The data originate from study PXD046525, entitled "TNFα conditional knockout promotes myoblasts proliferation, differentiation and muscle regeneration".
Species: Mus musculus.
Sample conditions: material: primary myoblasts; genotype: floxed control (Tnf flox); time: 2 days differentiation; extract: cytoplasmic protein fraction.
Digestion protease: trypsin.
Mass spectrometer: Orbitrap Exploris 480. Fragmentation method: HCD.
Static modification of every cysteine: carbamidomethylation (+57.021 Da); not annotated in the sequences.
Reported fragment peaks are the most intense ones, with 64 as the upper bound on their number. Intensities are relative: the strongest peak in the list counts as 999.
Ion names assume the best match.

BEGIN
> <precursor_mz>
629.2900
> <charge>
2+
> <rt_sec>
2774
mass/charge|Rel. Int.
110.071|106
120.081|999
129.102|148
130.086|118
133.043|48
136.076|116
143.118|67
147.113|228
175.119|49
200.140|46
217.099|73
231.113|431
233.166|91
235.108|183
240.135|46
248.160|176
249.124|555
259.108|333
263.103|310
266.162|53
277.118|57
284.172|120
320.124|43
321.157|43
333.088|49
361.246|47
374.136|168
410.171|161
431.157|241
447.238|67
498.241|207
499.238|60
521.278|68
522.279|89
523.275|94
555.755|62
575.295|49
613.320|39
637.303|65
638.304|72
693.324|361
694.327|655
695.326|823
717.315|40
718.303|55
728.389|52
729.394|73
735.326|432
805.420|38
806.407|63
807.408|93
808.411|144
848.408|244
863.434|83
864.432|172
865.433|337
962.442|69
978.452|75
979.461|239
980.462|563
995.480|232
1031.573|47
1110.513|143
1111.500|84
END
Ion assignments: 147.113 is y1+, 284.172 is y2+, 447.238 is y3+, 575.295 is y4+, 735.326 is y5+, 848.408 is y6+, 995.480 is y7+, 498.241 is y7++, 1110.513 is y8+, 555.755 is y8++, 263.103 is b2+, 410.171 is b3+, 129.102 is y1-H2O+, 130.086 is y1-NH3+, 266.162 is y2-H2O+, 718.303 is y5-NH3+, 978.452 is y7-NH3+, 235.108 is a2+, 110.071 is imm H, 120.081 is imm F, 133.043 is imm C(cam), 136.076 is imm Y
Rank 1: FDFLCQYHK, 99%
PTMs: only the fixed ones; Chemical formula: C59H80N14O15S; Theoretical neutral mass: 1256.5648 Da; Precursor error: +0.5 ppm; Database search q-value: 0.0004; Species: Mus musculus; Measured neutral mass: 1256.565 Da; Residues the ladder does not order: none